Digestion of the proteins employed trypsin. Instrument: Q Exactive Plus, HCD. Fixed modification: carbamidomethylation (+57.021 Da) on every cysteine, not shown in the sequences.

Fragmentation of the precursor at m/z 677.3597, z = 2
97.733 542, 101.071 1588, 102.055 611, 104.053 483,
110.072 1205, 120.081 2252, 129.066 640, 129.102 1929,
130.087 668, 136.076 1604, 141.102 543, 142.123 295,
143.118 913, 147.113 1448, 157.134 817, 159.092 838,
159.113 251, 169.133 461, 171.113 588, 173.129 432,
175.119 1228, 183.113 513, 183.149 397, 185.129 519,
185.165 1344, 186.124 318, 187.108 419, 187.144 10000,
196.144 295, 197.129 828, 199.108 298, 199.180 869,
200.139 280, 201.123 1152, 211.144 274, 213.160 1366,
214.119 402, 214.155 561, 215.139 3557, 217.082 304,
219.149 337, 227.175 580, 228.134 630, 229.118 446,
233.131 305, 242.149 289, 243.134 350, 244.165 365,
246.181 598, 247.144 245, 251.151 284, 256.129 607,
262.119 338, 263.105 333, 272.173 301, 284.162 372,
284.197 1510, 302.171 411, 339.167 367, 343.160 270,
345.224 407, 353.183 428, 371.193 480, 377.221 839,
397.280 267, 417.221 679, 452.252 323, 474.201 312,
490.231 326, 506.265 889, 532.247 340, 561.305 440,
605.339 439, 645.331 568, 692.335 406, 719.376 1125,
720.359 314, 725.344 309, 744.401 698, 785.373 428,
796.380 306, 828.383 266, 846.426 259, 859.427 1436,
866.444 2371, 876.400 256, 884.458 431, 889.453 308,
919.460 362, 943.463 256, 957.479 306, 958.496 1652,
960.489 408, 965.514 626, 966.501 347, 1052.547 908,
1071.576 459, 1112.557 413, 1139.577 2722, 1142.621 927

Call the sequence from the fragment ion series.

Neutral mass 1352.705 Da (precursor m/z 677.3597, 2+).

The y series goes from the C-terminus, and its starting value is water plus a proton (19.018):
y1 147.113: +128.095 = K
y2 246.181: +99.068 = V
y3 377.221: +131.040 = M
y4 506.265: +129.044 = E
y5 605.339: +99.074 = V
y6 719.376: +114.037 = N
y7 866.444: +147.068 = F
y8 965.514: +99.070 = V
y9 1052.547: +87.033 = S
y10 1139.577: +87.030 = S
Gap from the last y ion to MH+: 214.14 = possibly L/I + T

With a proton (1.007) as the starting point, the b ladder from the N-terminus reads:
b2 215.139: +214.132 = possibly L/I + T
b3 302.171: +87.032 = S

Combined: [gap 214.132]SSVFNVEMVK. These steps give only the mass of each gap.

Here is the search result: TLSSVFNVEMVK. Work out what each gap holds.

The gap of 214.132 is TL, calculated 214.132.
The whole peptide comes to 1352.701 Da, against 1352.705 measured.

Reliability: 99%
Peaks accounted for: 102.055 Imm-E | 104.053 Imm-M | 120.081 Imm-F | 129.102 y1-H2O | 130.087 y1-NH3 | 147.113 y1 | 159.113 int(SV-CO) | 173.129 int(LS-CO) | 183.113 int(LS-H2O) | 186.124 int(NV-CO) | 187.108 int(SV) | 187.144 a2 | 197.129 b2-H2O | 201.123 int(LS) | 214.119 int(NV) | 215.139 b2 | 219.149 int(VF-CO) | 229.118 int(VE) | 246.181 y2 | 247.144 int(VF) | 262.119 int(FN) | 284.162 b3-H2O | 302.171 b3 | 343.160 int(NVE) | 371.193 b4-H2O | 377.221 y3 | 474.201 int(NVEM) | 490.231 int(FNVE) | 506.265 y4 | 605.339 y5 | 719.376 y6 | 866.444 y7 | 965.514 y8 | 1052.547 y9 | 1139.577 y10
Another precursor seems to contribute: LVAIVDVIDQNR (2+), giving 175.119 y1 | 213.160 b2 | 284.197 b3 | 397.280 b4 | 417.221 y3 | 532.247 y4 | 645.331 y5 | 744.401 y6 | 859.427 y7 | 958.496 y8 | 1071.576 y9 | 1142.621 y10